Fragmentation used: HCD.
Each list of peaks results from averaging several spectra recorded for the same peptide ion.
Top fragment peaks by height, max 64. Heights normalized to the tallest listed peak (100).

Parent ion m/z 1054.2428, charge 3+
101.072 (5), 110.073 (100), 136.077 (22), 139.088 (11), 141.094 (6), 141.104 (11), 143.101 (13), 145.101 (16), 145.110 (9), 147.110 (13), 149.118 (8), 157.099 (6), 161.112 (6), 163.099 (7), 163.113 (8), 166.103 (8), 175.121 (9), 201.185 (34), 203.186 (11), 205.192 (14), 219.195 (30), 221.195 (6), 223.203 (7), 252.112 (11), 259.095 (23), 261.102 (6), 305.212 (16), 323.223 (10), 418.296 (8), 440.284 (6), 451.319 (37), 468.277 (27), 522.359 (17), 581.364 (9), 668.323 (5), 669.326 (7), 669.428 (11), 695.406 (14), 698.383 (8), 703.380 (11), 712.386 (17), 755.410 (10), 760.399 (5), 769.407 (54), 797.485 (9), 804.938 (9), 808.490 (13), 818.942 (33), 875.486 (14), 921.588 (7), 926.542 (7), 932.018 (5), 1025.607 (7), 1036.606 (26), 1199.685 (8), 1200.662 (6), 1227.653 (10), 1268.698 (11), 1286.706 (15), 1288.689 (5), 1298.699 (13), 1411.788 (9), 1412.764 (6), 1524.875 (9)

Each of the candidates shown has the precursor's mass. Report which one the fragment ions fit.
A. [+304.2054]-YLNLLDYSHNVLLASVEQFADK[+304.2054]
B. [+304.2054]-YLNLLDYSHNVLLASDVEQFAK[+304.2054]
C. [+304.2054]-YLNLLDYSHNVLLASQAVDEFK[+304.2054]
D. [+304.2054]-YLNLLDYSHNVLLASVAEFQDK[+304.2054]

The answer is B.

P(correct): 99%
Labelled peaks: {"451.319": "y1 +K[+304.2054]", "522.359": "y2 +A", "669.428": "y3 +F", "797.485": "y4 +Q", "926.542": "y5 +E", "1025.607": "y6 +V", "1227.653": "y8 +SD", "1298.699": "y9 +A", "1411.788": "y10 +L", "1524.875": "y11 +L", "468.277": "b1 +[+304.2054]-Y", "581.364": "b2 +L", "695.406": "b3 +N", "808.490": "b4 +L", "921.588": "b5 +L", "1036.606": "b6 +D", "1199.685": "b7 +Y", "1286.706": "b8 +S", "712.386": "b9^2+ +H", "769.407": "b10^2+ +N", "818.942": "b11^2+ +V", "875.486": "b12^2+ +L", "932.018": "b13^2+ +L", "1268.698": "b8-18", "703.380": "b9-18^2+", "760.399": "b10-18^2+", "440.284": "a1", "252.112": "internal HN", "101.072": "Imm-Q", "110.073": "Imm-H", "136.077": "Imm-Y", "305.212": "cleaved tag"}